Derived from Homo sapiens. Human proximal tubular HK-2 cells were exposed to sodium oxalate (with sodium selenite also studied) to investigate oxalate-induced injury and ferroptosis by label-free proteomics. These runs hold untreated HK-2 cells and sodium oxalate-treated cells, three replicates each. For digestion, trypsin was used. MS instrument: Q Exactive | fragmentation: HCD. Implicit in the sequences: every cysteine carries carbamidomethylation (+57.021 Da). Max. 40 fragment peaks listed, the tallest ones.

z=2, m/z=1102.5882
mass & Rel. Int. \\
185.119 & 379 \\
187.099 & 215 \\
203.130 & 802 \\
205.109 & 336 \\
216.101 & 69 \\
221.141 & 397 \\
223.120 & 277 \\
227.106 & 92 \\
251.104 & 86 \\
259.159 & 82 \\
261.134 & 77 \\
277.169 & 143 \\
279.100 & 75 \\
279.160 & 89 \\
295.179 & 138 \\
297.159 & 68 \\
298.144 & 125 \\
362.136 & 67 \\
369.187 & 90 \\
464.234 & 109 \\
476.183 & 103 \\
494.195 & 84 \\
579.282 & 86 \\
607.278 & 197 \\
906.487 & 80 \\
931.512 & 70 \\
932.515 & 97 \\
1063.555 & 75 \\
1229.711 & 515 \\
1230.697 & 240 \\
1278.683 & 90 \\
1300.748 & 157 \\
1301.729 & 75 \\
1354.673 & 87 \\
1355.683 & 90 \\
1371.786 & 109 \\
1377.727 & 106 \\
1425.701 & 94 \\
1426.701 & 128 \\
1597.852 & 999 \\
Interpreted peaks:
251.10 → a_2
279.10 → b_2
298.14 → int. PEA
362.14 → b_3-H2O
464.23 → y_4
476.18 → b_4-H2O
494.20 → b_4
579.28 → a_5
607.28 → b_5
906.49 → y_8
1229.71 → y_11
1300.75 → y_12
1371.79 → y_13
Plausible peptides: {"DYTNLPEAAPLLTILDMSAR": 0.90}
Modified residues: none; Chemical formula: C97H158N24O32S; Monoisotopic mass: 2203.1195 Da; Explained intensity: 25%; Backbone bonds with an ion: 8 of 19; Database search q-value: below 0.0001; Source protein: Nucleoredoxin (NXN, Q6DKJ4); Position in protein: 384-403; Taxon: Homo sapiens; Measured neutral mass: 2203.162 Da; Stretches of unproven order: D1-Y2, T3-N4, P6-E7, P10-L12, T13-D16, M17-R20